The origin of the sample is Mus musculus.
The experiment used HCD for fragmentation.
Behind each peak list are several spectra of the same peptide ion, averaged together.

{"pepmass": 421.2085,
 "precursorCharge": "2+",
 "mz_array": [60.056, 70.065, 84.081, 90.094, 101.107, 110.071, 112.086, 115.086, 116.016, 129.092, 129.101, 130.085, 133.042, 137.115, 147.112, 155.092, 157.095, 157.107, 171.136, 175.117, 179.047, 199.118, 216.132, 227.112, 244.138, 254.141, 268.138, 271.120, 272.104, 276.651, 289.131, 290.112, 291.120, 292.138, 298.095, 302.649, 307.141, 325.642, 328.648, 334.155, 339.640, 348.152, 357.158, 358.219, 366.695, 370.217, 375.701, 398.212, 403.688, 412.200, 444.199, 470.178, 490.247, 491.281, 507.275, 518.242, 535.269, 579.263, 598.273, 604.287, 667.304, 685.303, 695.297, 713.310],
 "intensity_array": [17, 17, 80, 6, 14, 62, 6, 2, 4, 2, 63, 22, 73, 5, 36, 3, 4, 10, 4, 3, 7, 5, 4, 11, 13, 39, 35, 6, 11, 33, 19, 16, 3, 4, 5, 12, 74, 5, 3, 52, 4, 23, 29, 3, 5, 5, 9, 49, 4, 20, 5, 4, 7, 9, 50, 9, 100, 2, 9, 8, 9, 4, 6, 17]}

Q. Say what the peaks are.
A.
147.112,y1
307.141,y2
444.199,y3
598.273,y5
685.303,y6
244.138,b2
398.212,b4
535.269,b5
268.138,b5(2+)
695.297,b6
348.152,b6(2+)
129.101,y1-18
130.085,y1-17
289.131,y2-18
290.112,y2-17
227.112,b2-17
518.242,b5-17
339.640,b6-17(2+)
370.217,a4
507.275,a5
667.304,a6
412.200,precursor-18(2+)
292.138,internal-PGH
298.095,internal-HC(cam)
70.065,imm. P
84.081,imm. K-17
101.107,imm. K
110.071,imm. H
112.086,imm. R-17
133.042,imm. C(cam)
291.120,y2-17 M+1

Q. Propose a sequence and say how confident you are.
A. RSPGHC(cam)K
Reliability: 0.99

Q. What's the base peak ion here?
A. That peak, m/z 535.269, is b5: the first 5 residues (RSPGH), charge 1+.